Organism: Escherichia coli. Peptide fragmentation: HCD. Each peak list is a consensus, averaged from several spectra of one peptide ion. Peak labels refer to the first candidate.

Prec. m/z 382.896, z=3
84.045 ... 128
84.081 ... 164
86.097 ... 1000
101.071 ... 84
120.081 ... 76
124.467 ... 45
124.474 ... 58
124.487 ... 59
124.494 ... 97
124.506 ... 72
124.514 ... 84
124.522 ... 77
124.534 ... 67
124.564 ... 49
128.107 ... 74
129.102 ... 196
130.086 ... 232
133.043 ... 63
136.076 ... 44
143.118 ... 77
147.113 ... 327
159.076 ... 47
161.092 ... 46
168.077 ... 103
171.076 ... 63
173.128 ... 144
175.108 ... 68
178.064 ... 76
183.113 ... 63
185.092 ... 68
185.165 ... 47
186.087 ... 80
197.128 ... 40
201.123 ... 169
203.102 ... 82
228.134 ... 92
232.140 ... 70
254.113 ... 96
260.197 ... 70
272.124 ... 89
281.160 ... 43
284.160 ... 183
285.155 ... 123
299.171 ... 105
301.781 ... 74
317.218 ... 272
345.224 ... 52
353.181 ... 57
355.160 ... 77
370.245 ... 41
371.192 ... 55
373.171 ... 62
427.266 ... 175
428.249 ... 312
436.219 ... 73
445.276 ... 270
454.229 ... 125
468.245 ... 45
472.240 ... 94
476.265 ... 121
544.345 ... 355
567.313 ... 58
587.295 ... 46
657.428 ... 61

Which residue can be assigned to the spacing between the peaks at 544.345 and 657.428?
The gap equals 113.083 and corresponds to leucine or isoleucine (L/I), which has a residue mass of 113.084.

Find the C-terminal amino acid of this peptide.
K, that is, lysine.

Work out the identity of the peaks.
Q-NH3 immonium at 84.045 | K-NH3 immonium at 84.081 | L/I immonium at 86.097 | Q immonium at 101.071 | y1-H2O at 129.102 | y1-NH3 at 130.086 | y1 at 147.113 | a2 at 173.128 | internal-TT-CO at 175.108 | b2-H2O at 183.113 | internal-TT-H2O at 185.092 | internal-QG at 186.087 | b2 at 201.123 | internal-TT at 203.102 | internal-VQ at 228.134 | y2 at 260.197 | b3-H2O at 284.160 | internal-VQG at 285.155 | internal-QGI at 299.171 | y3 at 317.218 | b4-H2O at 371.192 | y4-H2O at 427.266 | y4-NH3 at 428.249 | y4 at 445.276 | b5-H2O at 472.240 | y5 at 544.345 | y6 at 657.428

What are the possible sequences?
VTTSTLVQGIK
ID confidence: very strong
Other possibilities: none